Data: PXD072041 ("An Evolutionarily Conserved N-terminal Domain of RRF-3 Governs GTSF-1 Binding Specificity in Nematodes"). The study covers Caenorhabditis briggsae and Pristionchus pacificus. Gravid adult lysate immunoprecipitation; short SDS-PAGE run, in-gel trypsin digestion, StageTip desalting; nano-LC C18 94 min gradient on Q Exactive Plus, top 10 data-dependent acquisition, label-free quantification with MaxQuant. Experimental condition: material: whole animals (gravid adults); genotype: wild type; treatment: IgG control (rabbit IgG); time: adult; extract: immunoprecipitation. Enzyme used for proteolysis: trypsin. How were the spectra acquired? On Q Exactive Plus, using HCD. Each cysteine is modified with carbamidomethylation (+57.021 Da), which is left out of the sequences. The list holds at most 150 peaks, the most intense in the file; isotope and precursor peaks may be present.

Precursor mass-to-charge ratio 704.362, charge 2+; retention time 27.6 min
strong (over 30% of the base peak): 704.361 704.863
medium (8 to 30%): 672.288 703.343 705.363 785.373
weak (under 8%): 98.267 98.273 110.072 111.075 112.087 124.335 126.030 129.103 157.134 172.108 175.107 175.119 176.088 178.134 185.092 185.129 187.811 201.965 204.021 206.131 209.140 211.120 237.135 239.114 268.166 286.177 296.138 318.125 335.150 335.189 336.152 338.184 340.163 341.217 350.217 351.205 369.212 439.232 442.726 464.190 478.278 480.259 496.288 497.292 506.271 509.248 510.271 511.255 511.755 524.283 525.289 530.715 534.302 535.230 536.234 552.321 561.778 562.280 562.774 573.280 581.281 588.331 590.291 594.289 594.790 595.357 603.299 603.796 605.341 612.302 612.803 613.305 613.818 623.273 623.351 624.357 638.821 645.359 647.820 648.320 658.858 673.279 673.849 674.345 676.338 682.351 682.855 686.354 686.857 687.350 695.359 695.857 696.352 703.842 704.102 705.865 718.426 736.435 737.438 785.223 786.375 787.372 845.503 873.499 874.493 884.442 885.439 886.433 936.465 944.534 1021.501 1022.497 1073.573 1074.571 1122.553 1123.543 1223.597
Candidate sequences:
1) LATTHVIHAECR: 0.99
Calculated monoisotopic mass: 1406.7089 Da; Backbone bonds with an ion: 11 of 11; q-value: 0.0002
Assignments: immonium H at 110.072, immonium H M+1 at 111.075, immonium R-17 at 112.087, a2 at 157.134, y1 at 175.119, b2 at 185.129, int(HV-28) at 209.140, int(TH-28) at 211.120, int(HV) at 237.135, int(TH) at 239.114, b3-18 at 268.166, b3 at 286.177, y2-17 at 318.125, y2 at 335.150, y2 M+1 at 336.152, int(THV) at 338.184, int(TTH) at 340.163, int(HVI) at 350.217, b4-18 at 369.212, int(TTHV) at 439.232, y7^2 at 442.726, y3 at 464.190, a5 at 496.288, a5 M+1 at 497.292, b5-18 at 506.271, y8^2 at 511.255, y8^2 M+1 at 511.755, b5 at 524.283, b5 M+1 at 525.289, y4 at 535.230, y4 M+1 at 536.234, y9^2 at 561.778, y9^2 M+1 at 562.280, a6 at 595.357, y10-18^2 at 603.299, y10-18^2 M+1 at 603.796, b6-18 at 605.341, y10^2 at 612.302, y10^2 M+1 at 612.803, y10^2 M+2 at 613.305, b6 at 623.351, b6 M+1 at 624.357, y11-18^2 at 638.821, y11^2 at 647.820, y11^2 M+1 at 648.320, y5 at 672.288, prec-18^2 at 695.359, prec-18^2 M+1 at 695.857, prec-18^2 M+2 at 696.352, prec^2 at 704.361, prec^2 M+1 at 704.863, prec^2 M+2 at 705.363, prec^2 M+3 at 705.865, b7-18 at 718.426, b7 at 736.435, b7 M+1 at 737.438, y6 at 785.373, y6 M+1 at 786.375, y6 M+2 at 787.372, a8 at 845.503, b8 at 873.499, y7 at 884.442, y7 M+1 at 885.439, b9 at 944.534, y8 at 1021.501, y8 M+1 at 1022.497, b10 at 1073.573, b10 M+1 at 1074.571, y9 at 1122.553, y10 at 1223.597